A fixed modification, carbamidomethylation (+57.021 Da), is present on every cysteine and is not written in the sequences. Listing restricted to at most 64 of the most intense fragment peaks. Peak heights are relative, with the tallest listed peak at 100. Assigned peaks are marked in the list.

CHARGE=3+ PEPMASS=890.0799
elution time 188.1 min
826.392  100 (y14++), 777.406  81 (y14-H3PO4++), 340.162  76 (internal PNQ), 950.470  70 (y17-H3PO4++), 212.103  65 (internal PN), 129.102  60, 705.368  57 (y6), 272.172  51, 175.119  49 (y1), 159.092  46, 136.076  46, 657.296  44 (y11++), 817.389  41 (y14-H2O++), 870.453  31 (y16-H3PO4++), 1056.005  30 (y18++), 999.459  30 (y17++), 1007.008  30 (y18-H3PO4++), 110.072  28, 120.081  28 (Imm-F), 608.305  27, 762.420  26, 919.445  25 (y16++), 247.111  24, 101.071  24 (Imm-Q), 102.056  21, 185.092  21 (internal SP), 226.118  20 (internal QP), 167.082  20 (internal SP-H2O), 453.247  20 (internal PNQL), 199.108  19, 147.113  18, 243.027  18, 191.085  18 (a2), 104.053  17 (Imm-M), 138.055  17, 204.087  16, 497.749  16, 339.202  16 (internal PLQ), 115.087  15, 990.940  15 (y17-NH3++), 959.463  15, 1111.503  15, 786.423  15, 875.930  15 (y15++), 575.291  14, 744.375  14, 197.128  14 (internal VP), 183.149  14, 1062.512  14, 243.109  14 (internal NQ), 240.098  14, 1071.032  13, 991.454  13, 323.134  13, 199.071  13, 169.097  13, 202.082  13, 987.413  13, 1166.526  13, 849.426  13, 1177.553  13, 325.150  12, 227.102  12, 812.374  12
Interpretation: MSPNQLCSVPLQPGRMS[+79.9663]PSQFAR
Reliability: 90%
Other contenders: n/a
Modifications: phosphorylation on S17
Formula: C109H179N34O36PS3
Matched intensity: 57%
Protein: Isoform 4 of Protein PAT1 homolog 1 (PATL1, Q86TB9-4)
Protein positions: 232-254
Species: Homo sapiens
Neutral mass: 2667.218 Da

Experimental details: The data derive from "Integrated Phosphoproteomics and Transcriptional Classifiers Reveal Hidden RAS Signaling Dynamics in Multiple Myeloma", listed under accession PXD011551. The specimen is from Homo sapiens. Sample conditions: health: multiple myeloma; strain: MM.1S; extract: phosphopeptide enrichment (Fe3+-IMAC). Proteolysis: trypsin. Instrument = Q Exactive Plus; fragmentation = HCD.